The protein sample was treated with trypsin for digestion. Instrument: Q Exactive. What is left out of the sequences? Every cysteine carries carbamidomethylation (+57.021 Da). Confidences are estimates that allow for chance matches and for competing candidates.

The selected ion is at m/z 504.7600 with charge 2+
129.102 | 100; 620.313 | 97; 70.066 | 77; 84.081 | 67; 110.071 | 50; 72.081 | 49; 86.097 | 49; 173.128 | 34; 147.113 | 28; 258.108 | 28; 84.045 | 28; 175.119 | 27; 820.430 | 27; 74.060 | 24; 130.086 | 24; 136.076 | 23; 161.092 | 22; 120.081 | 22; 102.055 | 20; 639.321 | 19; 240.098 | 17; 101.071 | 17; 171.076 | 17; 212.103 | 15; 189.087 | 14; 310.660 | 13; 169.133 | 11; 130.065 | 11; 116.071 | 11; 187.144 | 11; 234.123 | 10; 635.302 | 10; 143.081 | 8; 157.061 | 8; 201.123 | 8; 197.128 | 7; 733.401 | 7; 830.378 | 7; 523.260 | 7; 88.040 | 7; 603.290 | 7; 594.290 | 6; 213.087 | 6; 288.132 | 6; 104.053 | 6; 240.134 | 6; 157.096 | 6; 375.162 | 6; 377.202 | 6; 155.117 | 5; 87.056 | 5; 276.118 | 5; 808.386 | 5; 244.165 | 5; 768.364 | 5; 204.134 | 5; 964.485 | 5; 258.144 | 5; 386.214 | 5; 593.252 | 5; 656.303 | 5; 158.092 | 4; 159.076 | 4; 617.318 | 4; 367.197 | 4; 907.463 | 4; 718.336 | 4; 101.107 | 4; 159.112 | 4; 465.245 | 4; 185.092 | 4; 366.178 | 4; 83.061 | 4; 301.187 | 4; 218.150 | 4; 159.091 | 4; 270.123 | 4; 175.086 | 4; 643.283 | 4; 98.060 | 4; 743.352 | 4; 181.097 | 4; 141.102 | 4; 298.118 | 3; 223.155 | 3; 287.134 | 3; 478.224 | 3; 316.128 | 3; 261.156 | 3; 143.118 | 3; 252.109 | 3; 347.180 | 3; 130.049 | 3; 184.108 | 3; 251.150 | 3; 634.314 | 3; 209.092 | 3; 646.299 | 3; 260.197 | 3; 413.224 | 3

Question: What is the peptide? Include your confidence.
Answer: TSSLPNYAR
Confidence: very high, 99%
Next best: none

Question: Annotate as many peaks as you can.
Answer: y1 = 175.119, y4 = 523.260, y5 = 620.313, y5(2+) = 310.660, y6 = 733.401, y7 = 820.430, y8 = 907.463, b2 = 189.087, b3 = 276.118, y1-17 = 158.092, y5-17 = 603.290, b2-18 = 171.076, b3-18 = 258.108, a1 = 74.060, a2 = 161.092, int(PNY) = 375.162, immonium P = 70.066, immonium L/I = 86.097, immonium N = 87.056, immonium Y = 136.076

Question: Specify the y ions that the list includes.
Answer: y1, y4, y5, y6, y7 and y8.

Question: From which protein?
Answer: FERM domain-containing protein 5,FERM domain-containing protein 3 (MEDL_68845, A0A8S3VIJ2), residues 633 to 641 (shared; other genes: 1).

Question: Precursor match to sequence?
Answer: That is an error of +1.8 ppm, since the calculated m/z is 504.7591.

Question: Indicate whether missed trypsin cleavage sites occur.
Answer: Zero missed sites.